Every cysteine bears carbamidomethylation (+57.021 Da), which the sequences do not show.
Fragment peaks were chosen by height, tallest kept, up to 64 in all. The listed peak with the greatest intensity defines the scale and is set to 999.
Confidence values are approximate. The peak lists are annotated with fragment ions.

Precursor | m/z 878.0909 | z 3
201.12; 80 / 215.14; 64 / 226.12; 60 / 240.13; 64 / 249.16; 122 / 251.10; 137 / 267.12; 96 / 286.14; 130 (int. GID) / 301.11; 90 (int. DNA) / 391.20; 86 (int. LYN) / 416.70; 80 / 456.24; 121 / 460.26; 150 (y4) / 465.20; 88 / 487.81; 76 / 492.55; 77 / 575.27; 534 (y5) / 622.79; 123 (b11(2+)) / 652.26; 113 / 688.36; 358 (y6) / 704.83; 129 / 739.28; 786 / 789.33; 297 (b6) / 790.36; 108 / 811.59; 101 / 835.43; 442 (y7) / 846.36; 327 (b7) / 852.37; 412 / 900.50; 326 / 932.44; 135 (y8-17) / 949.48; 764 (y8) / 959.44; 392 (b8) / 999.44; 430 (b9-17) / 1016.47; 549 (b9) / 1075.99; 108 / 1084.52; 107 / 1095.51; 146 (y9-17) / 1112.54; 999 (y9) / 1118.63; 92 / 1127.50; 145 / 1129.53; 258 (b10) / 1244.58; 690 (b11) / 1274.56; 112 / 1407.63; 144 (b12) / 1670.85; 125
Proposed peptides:
  M(ox)NNHLYGLGIDYLYNFIDNAQK (confidence 0.99)
PTMs: oxidation on M1 | Chemical formula: C119H174N30O36S | Matched intensity: 65% | Bonds covered: 13 of 21 | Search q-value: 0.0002 | Order taken from the database: M1-Y6, N19-K22

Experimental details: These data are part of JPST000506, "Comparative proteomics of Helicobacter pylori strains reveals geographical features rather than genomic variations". Conditions of this sample: organism: Helicobacter pylori. Enzyme: trypsin.